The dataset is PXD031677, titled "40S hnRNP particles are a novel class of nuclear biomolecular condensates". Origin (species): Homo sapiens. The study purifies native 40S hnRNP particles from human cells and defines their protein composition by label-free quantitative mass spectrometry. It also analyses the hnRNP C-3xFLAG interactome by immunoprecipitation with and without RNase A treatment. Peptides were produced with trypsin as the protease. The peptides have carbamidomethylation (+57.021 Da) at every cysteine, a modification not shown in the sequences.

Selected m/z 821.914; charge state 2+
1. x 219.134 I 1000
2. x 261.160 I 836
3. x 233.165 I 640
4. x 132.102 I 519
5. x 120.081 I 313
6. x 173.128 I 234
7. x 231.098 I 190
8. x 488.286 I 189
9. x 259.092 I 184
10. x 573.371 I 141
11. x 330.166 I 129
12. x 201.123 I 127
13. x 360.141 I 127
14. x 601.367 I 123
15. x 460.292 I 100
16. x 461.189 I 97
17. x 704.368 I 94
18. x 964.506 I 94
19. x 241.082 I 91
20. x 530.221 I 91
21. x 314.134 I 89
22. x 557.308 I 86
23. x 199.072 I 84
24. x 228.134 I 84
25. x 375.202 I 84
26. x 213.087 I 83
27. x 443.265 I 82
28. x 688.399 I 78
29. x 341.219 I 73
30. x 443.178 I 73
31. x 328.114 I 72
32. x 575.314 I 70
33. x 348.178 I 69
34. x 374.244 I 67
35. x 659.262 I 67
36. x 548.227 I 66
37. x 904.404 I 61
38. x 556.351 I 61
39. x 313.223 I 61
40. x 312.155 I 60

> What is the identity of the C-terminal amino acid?
It is leucine or isoleucine (L/I).

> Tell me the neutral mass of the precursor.
That works out to 1641.813 Da: (m/z − 1.00728) × 2.

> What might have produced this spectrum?
LFIGGLSFETTEESL
Confidence: high, 99%

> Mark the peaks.
120.08: imm F, 132.10: y1, 201.12: y2-H2O, 213.09: int ET-H2O, 219.13: y2, 228.13: int IGG, 231.10: int ET, 233.17: a2, 241.08: int EE-H2O, 259.09: int EE, 261.16: b2, 330.17: y3-H2O, 341.22: int IGGL, 348.18: y3, 360.14: int TEE, 374.24: b3, 375.20: int FIGG, 460.29: a5, 461.19: int ETTE, 488.29: b5, 573.37: a6, 601.37: b6, 688.40: b7, 964.51: b9

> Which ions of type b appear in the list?
b2, b3, b5, b6, b7 and b9.

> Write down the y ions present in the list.
y1, y2 and y3.

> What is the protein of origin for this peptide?
Heterogeneous nuclear ribonucleoproteins A2/B1 (HNRNPA2B1, P22626), residues 23 to 37.

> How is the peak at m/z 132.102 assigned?
m/z 132.102 is labelled y1, which refers to the last residue (L), charge 1+.